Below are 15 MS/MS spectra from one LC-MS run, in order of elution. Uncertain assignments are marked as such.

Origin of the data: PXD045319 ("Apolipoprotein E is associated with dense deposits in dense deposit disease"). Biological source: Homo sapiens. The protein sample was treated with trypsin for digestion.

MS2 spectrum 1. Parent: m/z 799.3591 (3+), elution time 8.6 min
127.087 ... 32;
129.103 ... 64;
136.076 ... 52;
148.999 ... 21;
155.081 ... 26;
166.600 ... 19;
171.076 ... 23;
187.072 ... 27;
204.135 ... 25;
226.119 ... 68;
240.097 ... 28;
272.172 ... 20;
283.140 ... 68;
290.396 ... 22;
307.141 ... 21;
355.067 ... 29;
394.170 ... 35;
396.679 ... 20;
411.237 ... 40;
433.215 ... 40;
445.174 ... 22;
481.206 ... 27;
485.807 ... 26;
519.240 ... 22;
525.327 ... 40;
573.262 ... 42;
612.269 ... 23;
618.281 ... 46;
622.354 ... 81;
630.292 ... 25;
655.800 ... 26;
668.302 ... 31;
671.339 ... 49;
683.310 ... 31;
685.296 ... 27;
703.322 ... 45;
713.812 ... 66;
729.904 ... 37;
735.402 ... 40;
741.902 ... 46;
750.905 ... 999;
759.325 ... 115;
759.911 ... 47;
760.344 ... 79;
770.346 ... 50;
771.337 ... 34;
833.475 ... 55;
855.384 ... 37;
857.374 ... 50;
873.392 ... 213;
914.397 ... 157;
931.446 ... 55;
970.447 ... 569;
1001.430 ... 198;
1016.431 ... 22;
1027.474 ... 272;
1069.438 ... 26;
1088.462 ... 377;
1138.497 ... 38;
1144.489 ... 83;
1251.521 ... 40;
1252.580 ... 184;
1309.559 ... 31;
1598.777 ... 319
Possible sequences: {"GESGNKGEP[+15.9949]GSAGPQGPP[+15.9949]GPSGEEGK": "moderate"}
Matched peaks: y10 (970.447), b24-NH3++ (1088.462), y11 (1027.474), y9 (873.392), y13 (1252.580), b8 (759.325), b13 (1144.489), y8 (760.344), internal PQ (226.119), internal GPQ (283.140), b16++ (713.812), y1-H2O (129.103), y13-NH3++ (618.281), y7 (703.322), b6 (573.262), y12-NH3 (1138.497), y9-H2O (855.384), internal GP-CO (127.087), b2 (187.072), b15++ (685.296), internal GP (155.081), b7 (630.292), y2 (204.135), internal P[+15.9949]G (171.076), b7-H2O (612.269), b5 (445.174), b11 (1016.431), y5 (519.240)

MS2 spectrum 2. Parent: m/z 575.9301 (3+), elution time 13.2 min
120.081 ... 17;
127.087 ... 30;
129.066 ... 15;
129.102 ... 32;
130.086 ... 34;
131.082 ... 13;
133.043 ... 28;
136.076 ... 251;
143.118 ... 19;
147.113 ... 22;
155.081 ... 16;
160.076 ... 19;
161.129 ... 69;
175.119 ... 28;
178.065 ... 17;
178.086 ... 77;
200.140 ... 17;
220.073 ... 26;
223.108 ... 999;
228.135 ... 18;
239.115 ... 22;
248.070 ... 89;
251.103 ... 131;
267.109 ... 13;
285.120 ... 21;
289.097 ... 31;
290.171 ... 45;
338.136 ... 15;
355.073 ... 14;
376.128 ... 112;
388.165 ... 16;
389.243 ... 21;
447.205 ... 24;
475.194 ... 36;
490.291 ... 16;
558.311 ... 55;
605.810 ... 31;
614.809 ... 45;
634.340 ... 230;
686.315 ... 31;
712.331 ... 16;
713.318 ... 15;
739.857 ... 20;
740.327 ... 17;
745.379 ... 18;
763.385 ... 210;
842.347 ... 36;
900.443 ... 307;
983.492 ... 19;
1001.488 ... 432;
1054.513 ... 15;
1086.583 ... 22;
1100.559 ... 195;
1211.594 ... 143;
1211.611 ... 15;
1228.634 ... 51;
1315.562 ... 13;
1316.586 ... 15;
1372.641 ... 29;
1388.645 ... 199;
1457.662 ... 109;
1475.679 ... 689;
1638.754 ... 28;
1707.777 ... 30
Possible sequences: {"SYSC[+57.0215]QVTHEGSTVE[+14.0157]K": "moderate", "SYSC[+57.0215]QVTHEGSTVEK[+14.0157]": "very low"}
Matched peaks, taking the likeliest candidate: a2 (223.108), y13 (1475.679), y9 (1001.488), y8 (900.443), imm Y (136.076), y6 (634.340), y7 (763.385), y12 (1388.645), y10 (1100.559), y11-NH3 (1211.594), b2 (251.103), internal SC[+57.0215]Q (376.128), y13-H2O (1457.662), internal SC[+57.0215] (248.070), y11 (1228.634), y11++ (614.809), y2 (290.171), internal SC[+57.0215]QV (475.194), y1-NH3 (130.086), y1-H2O (129.102), internal C[+57.0215]Q (289.097), y12-NH3++ (686.315), y11-H2O++ (605.810), imm C(cam) (133.043), y14 (1638.754), internal SC[+57.0215]-CO (220.073), internal TH (239.115), y1 (147.113), y3 (389.243), y9-H2O (983.492), y7-H2O (745.379), internal QV (228.135), internal QV-CO (200.140), y4 (490.291), internal C[+57.0215]QV (388.165), b3 (338.136), internal HE (267.109)

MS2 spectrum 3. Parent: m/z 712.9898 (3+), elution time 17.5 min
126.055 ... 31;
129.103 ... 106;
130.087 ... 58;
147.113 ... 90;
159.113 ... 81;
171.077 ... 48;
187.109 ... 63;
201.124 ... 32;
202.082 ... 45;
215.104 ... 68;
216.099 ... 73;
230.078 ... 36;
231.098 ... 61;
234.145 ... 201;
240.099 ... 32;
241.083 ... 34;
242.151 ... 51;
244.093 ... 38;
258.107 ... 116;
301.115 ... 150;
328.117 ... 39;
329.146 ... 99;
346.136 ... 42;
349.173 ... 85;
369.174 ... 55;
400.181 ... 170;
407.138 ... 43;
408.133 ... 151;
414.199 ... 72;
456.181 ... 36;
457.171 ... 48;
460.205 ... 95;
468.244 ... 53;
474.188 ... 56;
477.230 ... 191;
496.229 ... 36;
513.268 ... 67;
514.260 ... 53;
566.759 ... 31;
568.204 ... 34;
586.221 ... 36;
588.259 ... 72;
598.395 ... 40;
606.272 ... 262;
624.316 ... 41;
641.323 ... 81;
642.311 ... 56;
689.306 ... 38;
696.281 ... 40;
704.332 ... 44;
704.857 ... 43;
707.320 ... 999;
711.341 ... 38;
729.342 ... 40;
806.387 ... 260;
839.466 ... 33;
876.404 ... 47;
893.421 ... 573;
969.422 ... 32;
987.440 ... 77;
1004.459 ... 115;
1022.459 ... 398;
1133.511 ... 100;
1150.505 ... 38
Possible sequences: {"VDNALQ[+0.9840]SGNSQESVTEQDSK": "high", "VDNALQSGN[+0.9840]SQESVTEQDSK": "very low"}
PTMs: deamidation on Q6
Matched peaks, taking the likeliest candidate: y6 (707.320), y8 (893.421), y9 (1022.459), y5 (606.272), y7 (806.387), y2 (234.145), y4 (477.230), b4 (400.181), internal DNA (301.115), internal QE (258.107), y9-H2O (1004.459), y1-H2O (129.103), y10-NH3 (1133.511), b3 (329.146), y4-NH3 (460.205), y1 (147.113), y3 (349.173), b10 (987.440), internal SQ (216.099), internal DNAL (414.199), y5-H2O (588.259), b2 (215.104), b5 (513.268), a2 (187.109), internal TE (231.098), y1-NH3 (130.087), b6 (642.311), y8-NH3 (876.404), internal NS (202.082), internal SGNS (346.136), b7 (729.342), y6-H2O (689.306), b7-H2O (711.341), internal QD (244.093), internal DN (230.078), b10-H2O (969.422), internal QE-H2O (240.099), internal VT (201.124), y10-H2O++ (566.759)

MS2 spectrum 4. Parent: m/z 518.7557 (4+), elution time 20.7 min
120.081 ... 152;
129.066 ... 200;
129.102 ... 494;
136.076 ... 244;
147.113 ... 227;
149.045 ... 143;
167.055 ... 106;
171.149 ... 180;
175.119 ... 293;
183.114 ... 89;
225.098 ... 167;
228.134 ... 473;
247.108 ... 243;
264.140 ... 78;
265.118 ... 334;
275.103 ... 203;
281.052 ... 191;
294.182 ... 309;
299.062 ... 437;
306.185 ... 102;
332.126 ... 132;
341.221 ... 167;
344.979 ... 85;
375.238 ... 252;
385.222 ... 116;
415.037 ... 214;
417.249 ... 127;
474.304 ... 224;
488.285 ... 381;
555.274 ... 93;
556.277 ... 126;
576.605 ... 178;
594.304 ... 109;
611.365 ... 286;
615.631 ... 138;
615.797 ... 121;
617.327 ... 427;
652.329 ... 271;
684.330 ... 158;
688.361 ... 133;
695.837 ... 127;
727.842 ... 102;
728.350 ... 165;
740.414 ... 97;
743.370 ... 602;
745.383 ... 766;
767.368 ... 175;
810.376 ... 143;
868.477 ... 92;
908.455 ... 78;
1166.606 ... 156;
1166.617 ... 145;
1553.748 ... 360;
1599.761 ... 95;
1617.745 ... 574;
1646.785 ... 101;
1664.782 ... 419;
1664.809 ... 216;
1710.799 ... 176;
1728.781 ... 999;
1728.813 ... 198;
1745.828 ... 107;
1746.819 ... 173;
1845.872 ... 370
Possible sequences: {"AGVVQYSHSQM[+15.9949]QEHVSLR": "very high"}
PTMs: oxidation on M11
From protein: Collagen alpha-1(VI) chain (COL6A1, P12109)
Protein's organism: Homo sapiens
Matched peaks: y14-NH3 (1728.781), y13 (1617.745), b3 (228.134), y13-CH4SO (1553.748), y1 (175.119), y5 (611.365), y11-CH4SO++ (652.329), y3 (375.238), imm Y (136.076), y4 (474.304), b2 (129.066), y14 iso1 (1746.819), y12++ iso1 (728.350), y11++ (684.330), y15+++ (615.631), y10++ (615.797), y14 (1745.828), y12++ (727.842), y5++ (306.185), y6 (740.414), y13-H2O (1599.761), y7 (868.477)

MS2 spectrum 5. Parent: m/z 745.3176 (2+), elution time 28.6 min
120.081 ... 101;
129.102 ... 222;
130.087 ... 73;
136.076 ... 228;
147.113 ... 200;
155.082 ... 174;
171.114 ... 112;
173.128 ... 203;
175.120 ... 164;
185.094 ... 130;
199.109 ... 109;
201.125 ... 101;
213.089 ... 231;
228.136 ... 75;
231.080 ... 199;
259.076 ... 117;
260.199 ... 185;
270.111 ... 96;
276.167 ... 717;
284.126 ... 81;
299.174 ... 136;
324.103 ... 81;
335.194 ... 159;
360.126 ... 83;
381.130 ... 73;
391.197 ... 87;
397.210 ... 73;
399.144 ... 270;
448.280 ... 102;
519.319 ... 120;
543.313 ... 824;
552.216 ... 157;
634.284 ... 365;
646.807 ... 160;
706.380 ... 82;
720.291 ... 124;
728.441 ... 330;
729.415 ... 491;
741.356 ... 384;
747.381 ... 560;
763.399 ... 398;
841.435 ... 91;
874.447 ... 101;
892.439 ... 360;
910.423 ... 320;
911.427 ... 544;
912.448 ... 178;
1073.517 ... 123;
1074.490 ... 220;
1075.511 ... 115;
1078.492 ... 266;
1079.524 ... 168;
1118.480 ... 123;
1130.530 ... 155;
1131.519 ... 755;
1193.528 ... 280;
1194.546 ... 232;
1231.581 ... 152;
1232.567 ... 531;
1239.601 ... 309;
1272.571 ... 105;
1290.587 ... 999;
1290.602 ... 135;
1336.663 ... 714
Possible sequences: no peptide assigned

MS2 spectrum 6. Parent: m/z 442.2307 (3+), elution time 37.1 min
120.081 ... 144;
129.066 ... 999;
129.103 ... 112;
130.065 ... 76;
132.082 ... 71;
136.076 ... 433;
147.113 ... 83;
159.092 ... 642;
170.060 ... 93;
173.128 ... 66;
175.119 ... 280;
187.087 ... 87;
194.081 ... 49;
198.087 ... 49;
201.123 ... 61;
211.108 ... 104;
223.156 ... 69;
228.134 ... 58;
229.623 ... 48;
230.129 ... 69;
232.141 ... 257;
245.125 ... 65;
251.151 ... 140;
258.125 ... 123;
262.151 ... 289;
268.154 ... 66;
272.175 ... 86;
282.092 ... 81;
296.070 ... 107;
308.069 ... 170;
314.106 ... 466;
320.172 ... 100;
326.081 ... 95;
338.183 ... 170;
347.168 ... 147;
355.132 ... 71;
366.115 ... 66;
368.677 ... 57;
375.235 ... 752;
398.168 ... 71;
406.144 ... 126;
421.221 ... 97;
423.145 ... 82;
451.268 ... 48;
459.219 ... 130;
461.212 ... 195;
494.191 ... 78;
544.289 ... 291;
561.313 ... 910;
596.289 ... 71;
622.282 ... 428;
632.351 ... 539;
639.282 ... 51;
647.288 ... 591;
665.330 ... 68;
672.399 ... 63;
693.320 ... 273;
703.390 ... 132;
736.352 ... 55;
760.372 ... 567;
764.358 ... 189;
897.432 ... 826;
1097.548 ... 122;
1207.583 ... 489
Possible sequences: {"VQSLHLWNN[+0.9840]GR": "very high"}
PTMs: deamidation on N9
From protein: Exostosin-1 (EXT1, Q16394)
Protein's organism: Homo sapiens
Matched peaks: y7 (897.432), imm W (159.092), y5 (647.288), y6 (760.372), y1 (175.119), y2 (232.141), y4 (461.212), internal SLH (338.183), y3 (347.168), y9 (1097.548), b2-NH3 (211.108), internal SLH-H2O (320.172), b2 (228.134), internal SLHL (451.268)
Probable second peptide in the scan: KADGSYAAWLSR [z=3] - y2 (262.151), y3 (375.235), b5 (459.219), y4 (561.313), b6 (622.282), y5 (632.351), b7 (693.320), y6 (703.390), b8 (764.358)

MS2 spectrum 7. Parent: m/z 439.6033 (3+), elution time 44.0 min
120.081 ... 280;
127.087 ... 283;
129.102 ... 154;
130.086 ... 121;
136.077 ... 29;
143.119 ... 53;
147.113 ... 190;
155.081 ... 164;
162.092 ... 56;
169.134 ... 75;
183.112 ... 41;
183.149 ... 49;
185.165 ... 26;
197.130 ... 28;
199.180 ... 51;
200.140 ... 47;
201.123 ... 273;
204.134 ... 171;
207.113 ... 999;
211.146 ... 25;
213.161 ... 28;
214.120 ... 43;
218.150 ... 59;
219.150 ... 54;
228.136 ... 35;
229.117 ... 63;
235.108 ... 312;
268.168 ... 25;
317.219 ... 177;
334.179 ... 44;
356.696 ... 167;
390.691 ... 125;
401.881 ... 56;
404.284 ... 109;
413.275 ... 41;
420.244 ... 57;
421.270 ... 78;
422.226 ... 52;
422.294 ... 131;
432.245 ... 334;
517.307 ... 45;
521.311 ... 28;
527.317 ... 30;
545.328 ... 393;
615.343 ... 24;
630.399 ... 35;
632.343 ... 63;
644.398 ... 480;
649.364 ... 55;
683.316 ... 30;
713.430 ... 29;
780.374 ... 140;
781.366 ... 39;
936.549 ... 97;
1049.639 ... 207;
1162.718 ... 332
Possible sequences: {"GPLLNK[+14.0157]FLTTAK": "high"}
PTMs: methylation on K6
From protein: Complement C3 (C3, P01024)
Protein's organism: Homo sapiens
Matched peaks: y10 (1162.718), a2 (127.087), imm F (120.081), y2-NH3 (201.123), y9 (1049.639), y1 (147.113), b2 (155.081), y1-H2O (129.102), y1-NH3 (130.086), y8 (936.549), y2 (218.150), y4 (420.244), y2-H2O (200.140), b3 (268.168)

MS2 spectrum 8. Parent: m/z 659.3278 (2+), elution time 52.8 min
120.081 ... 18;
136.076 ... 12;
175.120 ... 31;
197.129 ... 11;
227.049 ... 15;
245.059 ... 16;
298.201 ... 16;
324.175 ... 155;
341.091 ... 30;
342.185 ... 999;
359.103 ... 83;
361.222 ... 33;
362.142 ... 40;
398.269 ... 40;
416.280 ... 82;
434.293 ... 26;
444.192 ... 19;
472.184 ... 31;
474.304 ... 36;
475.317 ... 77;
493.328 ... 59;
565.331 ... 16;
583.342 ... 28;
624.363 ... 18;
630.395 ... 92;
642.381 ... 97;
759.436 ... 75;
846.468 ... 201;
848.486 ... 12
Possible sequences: {"C[+39.9949]TNLSEGVLSVR": "moderate"}
Matched peaks: y8 (846.468), y6 (630.395), b3 (359.103), y7 (759.436), y4 (474.304), y3 (361.222), y1 (175.120), b4 (472.184), b3-H2O (341.091), a4 (444.192), b2 (245.059), b2-H2O (227.049)

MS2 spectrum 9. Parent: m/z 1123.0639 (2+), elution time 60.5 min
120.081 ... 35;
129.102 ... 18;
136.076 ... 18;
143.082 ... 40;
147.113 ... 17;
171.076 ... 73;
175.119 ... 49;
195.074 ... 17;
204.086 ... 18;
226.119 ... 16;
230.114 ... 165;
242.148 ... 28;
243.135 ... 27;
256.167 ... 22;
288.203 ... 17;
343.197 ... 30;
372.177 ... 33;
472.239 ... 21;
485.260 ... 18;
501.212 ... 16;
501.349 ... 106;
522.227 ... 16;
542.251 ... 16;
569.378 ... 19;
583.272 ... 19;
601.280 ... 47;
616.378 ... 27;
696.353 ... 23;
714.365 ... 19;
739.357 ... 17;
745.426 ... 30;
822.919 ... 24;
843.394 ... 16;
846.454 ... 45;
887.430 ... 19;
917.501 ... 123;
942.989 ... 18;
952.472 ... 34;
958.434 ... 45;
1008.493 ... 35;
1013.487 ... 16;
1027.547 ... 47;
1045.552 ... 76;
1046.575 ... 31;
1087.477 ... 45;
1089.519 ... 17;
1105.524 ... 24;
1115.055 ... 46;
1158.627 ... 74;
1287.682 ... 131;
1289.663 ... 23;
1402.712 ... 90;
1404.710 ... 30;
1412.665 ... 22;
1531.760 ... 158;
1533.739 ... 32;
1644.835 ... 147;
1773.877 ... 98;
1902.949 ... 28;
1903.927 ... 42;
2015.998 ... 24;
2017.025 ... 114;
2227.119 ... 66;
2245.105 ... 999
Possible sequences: {"TQLEELEDELQATEDAK[+14.0157]LR": "high"}
PTMs: methylation on K17
Matched peaks: precursor (2245.105), b2 (230.114), y13 (1531.760), y14 (1644.835), y11 (1287.682), y8 (917.501), y4 (501.349), y15 (1773.877), y12 (1402.712), y9 (1045.552), y10 (1158.627), y1 (175.119), b5 (601.280), y9-H2O (1027.547), b8 (958.434), y7 (846.454), b9 (1087.477), y17++ (1008.493), internal LEE (372.177), b3 (343.197), y6 (745.426), y16 (1902.949), internal QL (242.148), y5 (616.378), internal LE (243.135), y14++ (822.919), y17 (2015.998), b6-H2O (696.353), b4 (472.239), b5-H2O (583.272), b6 (714.365), y15++ (887.430), internal LEEL (485.260), y2 (288.203), b7 (843.394)

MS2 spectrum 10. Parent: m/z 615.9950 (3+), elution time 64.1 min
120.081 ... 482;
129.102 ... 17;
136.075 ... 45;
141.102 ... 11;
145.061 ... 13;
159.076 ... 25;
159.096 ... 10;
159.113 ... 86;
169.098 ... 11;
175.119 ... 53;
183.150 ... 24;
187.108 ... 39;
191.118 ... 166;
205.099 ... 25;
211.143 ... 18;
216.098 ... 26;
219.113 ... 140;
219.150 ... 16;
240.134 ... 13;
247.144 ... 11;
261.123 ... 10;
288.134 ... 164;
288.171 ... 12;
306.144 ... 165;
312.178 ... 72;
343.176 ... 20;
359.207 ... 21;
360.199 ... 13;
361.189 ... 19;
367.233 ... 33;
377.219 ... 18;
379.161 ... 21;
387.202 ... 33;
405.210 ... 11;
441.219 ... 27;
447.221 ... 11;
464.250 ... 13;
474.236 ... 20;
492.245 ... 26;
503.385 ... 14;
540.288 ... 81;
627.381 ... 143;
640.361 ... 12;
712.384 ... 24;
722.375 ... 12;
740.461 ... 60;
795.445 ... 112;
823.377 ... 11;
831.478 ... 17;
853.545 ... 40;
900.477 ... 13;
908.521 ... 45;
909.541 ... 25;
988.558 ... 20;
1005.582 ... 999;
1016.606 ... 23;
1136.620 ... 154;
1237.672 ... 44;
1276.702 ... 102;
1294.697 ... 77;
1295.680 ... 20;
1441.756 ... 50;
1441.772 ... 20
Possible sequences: {"FASVFGTMPLK[+27.9949]VVEHR": "high"}
PTMs: formylation on K11
From protein: Exostosin-2 (EXT2, Q93063)
Protein's organism: Homo sapiens
Matched peaks: y8 (1005.582), imm F (120.081), a2 (191.118), b3 (306.144), b3-H2O (288.134), y9 (1136.620), b2 (219.113), y6 (795.445), internal SV-CO (159.113), y4 (540.288), y11 (1294.697), y2 (312.178), y1 (175.119), y12 (1441.756), y7 (908.521), y10 (1237.672), internal SV (187.108), b4-H2O (387.202), internal PLK[+27.9949] (367.233), y3 (441.219), internal AS (159.076), y12-H2O++ (712.384), internal PL-CO (183.150), y8-NH3 (988.558), a4 (377.219), internal PL (211.143), internal VF-CO (219.150), b4 (405.210), b8-H2O (823.377), internal SV-H2O (169.098), internal VF (247.144)

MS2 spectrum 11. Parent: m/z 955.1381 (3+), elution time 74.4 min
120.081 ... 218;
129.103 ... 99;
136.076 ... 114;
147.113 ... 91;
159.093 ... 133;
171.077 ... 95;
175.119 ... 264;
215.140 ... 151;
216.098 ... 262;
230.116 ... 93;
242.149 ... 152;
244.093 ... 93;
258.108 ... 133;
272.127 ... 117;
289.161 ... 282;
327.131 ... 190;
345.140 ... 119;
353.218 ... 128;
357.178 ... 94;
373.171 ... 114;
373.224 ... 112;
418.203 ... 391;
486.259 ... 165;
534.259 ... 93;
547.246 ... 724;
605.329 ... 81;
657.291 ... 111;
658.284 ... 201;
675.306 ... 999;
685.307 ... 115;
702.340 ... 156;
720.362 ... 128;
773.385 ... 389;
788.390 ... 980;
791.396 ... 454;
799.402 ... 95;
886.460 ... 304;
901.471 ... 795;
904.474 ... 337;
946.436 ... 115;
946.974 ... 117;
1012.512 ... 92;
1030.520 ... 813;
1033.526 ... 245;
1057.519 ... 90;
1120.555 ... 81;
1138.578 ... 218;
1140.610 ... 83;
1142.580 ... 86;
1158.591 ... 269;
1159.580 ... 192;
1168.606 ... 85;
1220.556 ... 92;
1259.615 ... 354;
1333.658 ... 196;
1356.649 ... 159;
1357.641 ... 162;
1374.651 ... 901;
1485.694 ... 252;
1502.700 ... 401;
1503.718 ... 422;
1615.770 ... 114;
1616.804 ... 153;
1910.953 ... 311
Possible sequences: {"LTK[+27.9949]DFSALESQLQDTQELLQEENR": "high"}
PTMs: formylation on K3
From protein: Myosin-9 (MYH9, P35579)
Protein's organism: Homo sapiens
Matched peaks: y5 (675.306), y6 (788.390), y11 (1374.651), y8 (1030.520), y7 (901.471), y4 (547.246), b7 (791.396), y12 (1502.700), y3 (418.203), b7-H2O (773.385), y10 (1259.615), b8 (904.474), b8-H2O (886.460), y2 (289.161), y9 (1158.591), y1 (175.119), internal SQ (216.098), y12-NH3 (1485.694), b9 (1033.526), imm F (120.081), y5-NH3 (658.284), internal ESQ-H2O (327.131), b4 (486.259), y11-NH3 (1357.641), y11-H2O (1356.649), b6-H2O (702.340), internal QL (242.149), b2 (215.140), internal QE (258.108), b3-H2O (353.218), b6 (720.362), internal ESQ (345.140), internal TK[+27.9949]D (373.171), y13 (1615.770), y5-H2O (657.291), y13-H2O++ (799.402), internal LQD (357.178), internal TQ (230.116), internal QD (244.093), y8-H2O (1012.512), b10 (1120.555)

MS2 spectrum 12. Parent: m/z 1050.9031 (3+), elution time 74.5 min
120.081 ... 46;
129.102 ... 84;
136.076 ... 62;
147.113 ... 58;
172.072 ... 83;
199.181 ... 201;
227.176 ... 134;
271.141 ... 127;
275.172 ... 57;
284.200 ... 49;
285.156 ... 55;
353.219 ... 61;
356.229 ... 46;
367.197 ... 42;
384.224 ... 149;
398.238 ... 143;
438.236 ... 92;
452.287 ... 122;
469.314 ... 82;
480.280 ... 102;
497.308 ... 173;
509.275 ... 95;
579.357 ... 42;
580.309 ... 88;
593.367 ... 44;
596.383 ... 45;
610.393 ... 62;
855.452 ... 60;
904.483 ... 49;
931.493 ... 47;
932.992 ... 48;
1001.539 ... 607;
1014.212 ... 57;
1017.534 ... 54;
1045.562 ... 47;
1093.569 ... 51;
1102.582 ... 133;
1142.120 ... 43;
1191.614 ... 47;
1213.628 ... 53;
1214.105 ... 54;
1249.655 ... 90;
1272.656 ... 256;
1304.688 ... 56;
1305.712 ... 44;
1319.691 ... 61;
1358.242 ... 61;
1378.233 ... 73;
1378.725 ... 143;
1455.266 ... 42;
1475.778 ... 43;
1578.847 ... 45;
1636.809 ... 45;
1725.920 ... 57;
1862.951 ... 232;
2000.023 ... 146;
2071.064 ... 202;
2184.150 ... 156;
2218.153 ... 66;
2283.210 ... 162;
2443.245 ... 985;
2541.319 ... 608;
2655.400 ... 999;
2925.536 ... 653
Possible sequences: {"LLGNVLVC[+57.0215]VLAHHFGK[+14.0157]EFTPPVQAAYQK": "moderate", "LLGNVLVC[+57.0215]VLAHHFGKE[+14.0157]FTPPVQAAYQK": "very low"}
From protein: Hemoglobin subunit beta (HBB, P68871)
Protein's organism: Homo sapiens
Matched peaks, taking the likeliest candidate: y22 (2541.319), y9 (1001.539), a2 (199.181), b5 (497.308), internal LGNV (384.224), b4 (398.238), b2 (227.176), y10 (1102.582), internal GNV (271.141), b5-NH3 (480.280), y4 (509.275), y3 (438.236), y11 (1249.655), y5 (580.309), y1-H2O (129.102), a5 (469.314), imm Y (136.076), b6 (610.393), y1 (147.113), y2 (275.172), internal LGN (285.156), y8 (904.483), b3 (284.200), y16++ (931.493), imm F (120.081), b6-NH3 (593.367)

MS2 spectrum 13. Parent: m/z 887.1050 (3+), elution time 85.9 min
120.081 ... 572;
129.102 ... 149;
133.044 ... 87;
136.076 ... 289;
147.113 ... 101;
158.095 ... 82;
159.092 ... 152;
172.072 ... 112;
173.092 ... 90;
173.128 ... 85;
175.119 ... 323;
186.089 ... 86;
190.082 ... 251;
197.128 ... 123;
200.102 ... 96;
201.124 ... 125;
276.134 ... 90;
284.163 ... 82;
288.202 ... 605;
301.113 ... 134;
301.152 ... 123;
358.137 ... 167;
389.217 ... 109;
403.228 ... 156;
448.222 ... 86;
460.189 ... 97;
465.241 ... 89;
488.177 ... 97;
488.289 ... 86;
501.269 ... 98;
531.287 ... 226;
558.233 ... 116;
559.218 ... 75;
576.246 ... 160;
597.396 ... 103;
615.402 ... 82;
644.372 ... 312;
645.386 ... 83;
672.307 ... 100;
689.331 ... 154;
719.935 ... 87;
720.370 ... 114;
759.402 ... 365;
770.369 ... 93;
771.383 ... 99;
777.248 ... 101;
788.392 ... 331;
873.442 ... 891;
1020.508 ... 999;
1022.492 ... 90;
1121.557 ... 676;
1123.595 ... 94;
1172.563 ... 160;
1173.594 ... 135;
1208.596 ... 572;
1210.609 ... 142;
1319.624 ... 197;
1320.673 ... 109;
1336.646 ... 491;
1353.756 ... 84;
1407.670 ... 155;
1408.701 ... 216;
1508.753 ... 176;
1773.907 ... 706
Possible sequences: {"NGQ[+0.9840]GFALVYSITAQSTFNDLQDLR": "moderate", "N[+0.9840]GQGFALVYSITAQSTFNDLQDLR": "very low"}
Matched peaks, taking the likeliest candidate: y8 (1020.508), y7 (873.442), y9 (1121.557), y2 (288.202), y10 (1208.596), imm F (120.081), y11 (1336.646), y6 (759.402), b8 (788.392), y1 (175.119), y5 (644.372), imm Y (136.076), y4 (531.287), y11-NH3 (1319.624), y13 (1508.753), b4 (358.137), b6 (576.246), y3 (403.228), y12 (1407.670), b7 (689.331), b3 (301.113), internal SI (201.124), internal TAQ (301.152), b6-H2O (558.233), b2 (172.072), internal GFAL (389.217), b7-NH3 (672.307), b5-NH3 (488.177), internal AQ (200.102), internal TA (173.092), internal GFA (276.134), internal SI-CO (173.128), y1-NH3 (158.095), b6-NH3 (559.218)

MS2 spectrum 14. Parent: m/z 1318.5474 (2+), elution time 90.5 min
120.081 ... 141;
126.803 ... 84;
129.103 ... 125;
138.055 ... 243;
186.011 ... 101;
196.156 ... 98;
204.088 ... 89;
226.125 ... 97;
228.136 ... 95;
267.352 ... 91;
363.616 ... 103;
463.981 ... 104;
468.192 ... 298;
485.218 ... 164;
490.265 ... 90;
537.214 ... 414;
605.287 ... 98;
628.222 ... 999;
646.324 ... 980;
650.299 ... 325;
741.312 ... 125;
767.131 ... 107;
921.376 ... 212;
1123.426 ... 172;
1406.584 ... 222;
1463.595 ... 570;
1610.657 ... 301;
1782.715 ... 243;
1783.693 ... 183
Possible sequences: {"C[+57.0215]PIN[-17.0265]C[+57.0215]LLGDFGPWSDC[+57.0215]DPC[+57.0215]IEK": "very low"}
Matched peaks: b5 (628.222), y5 (646.324), y12 (1463.595), y13 (1610.657), b4 (468.192), y15 (1782.715), y11 (1406.584), y7 (921.376), y9 (1123.426), imm F (120.081), y1-H2O (129.103), b6 (741.312)

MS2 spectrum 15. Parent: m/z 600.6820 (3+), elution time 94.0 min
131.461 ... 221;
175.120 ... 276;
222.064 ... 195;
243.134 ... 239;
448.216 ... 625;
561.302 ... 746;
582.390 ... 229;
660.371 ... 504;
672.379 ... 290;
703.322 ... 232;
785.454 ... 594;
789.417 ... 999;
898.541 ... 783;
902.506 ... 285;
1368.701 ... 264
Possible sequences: no peptide assigned